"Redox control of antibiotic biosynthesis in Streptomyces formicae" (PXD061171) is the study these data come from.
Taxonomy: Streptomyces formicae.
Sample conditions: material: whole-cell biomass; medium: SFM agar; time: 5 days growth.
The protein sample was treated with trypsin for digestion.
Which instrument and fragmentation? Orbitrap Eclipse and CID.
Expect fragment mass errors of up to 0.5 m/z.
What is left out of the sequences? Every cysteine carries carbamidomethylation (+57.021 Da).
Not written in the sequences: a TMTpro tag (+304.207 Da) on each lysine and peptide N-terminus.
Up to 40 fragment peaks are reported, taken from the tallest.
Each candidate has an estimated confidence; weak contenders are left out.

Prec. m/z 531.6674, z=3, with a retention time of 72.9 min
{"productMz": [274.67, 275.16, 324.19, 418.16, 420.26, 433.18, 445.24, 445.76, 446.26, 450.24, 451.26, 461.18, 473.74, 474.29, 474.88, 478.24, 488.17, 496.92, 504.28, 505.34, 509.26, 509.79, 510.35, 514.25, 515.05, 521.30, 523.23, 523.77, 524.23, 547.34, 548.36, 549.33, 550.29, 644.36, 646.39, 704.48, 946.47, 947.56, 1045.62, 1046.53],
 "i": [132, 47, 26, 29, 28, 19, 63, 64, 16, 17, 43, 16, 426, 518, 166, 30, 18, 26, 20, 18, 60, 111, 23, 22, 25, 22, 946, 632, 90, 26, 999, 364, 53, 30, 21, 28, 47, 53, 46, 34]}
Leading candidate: EASLALGVPK
Est. probability: 0.99
Formula: C60[13C]14H127N13[15N]4O20; Theoretical neutral mass: 1591.9794 Da; Bond coverage: 4 of 9; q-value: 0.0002
Annotation: y2 (548.36) | b8++ (523.23) | b7++ (473.74) | y2 iso1 (549.33) | y2++ (274.67) | b7 (946.47) | b8 (1045.62) | y1 (451.26) | b8 iso1 (1046.53) | y4 (704.48) | y3++ (324.19)